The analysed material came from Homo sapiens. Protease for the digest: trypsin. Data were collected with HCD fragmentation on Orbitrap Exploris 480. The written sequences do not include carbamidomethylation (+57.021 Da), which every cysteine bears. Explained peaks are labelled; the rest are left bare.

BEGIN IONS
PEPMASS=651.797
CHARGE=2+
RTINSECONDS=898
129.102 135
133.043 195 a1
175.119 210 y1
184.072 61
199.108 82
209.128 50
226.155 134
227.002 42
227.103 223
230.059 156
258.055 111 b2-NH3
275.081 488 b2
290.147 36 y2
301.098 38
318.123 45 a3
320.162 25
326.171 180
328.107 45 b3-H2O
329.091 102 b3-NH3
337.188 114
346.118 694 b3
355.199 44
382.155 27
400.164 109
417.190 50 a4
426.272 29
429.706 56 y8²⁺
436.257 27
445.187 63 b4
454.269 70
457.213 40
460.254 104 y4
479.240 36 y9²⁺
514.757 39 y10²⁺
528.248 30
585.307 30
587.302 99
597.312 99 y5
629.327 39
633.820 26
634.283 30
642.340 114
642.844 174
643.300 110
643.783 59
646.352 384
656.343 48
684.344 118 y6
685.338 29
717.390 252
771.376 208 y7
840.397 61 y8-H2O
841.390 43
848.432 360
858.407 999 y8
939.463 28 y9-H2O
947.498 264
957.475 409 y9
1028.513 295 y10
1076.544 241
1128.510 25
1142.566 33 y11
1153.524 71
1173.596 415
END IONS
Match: CNAVSSSHGLDR
Posterior probability: 99%
Formula: C50H83N19O20S | Monoisotopic mass: 1301.5782 Da | Bonds covered: 10 of 11 | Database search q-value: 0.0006 | Source protein: Histone acetyltransferase KAT6A (KAT6A, Q92794) | Protein positions: 33-44 | Organism: Homo sapiens | Specificity: one end was not made by the enzyme | Stretches of unproven order: G9-L10